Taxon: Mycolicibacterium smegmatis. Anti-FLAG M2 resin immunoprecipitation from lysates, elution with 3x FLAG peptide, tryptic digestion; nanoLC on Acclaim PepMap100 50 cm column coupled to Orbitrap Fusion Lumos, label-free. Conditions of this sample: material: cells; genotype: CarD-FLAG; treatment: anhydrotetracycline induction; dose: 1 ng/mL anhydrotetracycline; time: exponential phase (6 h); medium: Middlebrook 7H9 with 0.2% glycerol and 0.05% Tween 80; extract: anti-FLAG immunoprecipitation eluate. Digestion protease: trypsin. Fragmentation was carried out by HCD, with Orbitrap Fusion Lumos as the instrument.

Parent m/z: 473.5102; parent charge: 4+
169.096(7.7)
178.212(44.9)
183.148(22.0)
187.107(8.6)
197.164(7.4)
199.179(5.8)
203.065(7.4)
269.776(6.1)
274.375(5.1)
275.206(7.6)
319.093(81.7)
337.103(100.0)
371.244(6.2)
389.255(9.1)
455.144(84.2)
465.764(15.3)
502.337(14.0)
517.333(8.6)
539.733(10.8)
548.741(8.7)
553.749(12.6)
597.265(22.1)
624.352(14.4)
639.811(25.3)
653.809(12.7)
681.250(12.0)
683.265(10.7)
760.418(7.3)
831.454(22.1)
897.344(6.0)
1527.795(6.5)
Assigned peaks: 275.206 = y2 +KK, 517.333 = y4 +IE, 760.418 = y6 +NE, 831.454 = y7 +A, 465.764 = y8++ +V, 389.255 = b3 +KFL, 502.337 = b4 +L, 371.244 = b3-H2O
Ranking:
1) KFLLENTDVANEIEKK, 90%
Molecular formula: C84H139N21O28 | Intensity explained: 15% | Bonds covered: 7 of 15 | Measured neutral mass: 1890.012 Da